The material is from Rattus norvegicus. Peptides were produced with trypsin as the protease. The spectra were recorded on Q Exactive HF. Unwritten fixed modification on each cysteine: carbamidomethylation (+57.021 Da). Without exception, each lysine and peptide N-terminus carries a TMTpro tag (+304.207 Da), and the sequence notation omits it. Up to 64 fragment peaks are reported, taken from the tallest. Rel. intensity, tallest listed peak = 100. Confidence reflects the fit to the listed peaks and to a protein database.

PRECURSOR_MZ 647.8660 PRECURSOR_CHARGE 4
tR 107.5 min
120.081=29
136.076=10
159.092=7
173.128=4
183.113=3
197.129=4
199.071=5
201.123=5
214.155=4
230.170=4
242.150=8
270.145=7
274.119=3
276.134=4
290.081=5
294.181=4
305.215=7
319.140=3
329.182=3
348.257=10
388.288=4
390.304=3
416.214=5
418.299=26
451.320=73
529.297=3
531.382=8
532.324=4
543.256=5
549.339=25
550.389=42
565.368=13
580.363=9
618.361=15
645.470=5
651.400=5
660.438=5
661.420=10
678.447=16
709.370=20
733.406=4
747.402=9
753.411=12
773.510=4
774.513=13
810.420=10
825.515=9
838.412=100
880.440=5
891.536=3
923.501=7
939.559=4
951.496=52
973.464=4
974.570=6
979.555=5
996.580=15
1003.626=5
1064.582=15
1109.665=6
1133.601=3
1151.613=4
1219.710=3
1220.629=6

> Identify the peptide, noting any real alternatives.
1. IMCEILSSLQIGNFQVK (confident, 99%)

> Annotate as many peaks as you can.
120.081 immonium F, 173.128 internal LS-CO, 183.113 internal LS-H2O, 201.123 internal LS, 214.155 internal LQ-CO, 242.150 internal LQ, 276.134 internal FQ, 290.081 internal CE, 305.215 intact tag, 319.140 internal GNF, 329.182 internal SLQ, 390.304 a1+, 416.214 internal SSLQ, 418.299 b1+, 451.320 y1+, 549.339 b2+, 550.389 y2+, 660.438 y3-H2O+, 661.420 y3-NH3+, 678.447 y3+, 709.370 b3+, 810.420 a4+, 825.515 y4+, 838.412 b4+, 923.501 a5+, 939.559 y5+, 951.496 b5+, 979.555 y6-NH3+, 996.580 y6+, 1064.582 b6+, 1109.665 y7+, 1133.601 b7-H2O+, 1151.613 b7+, 1220.629 b8-H2O+

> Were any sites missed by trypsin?
Zero missed sites.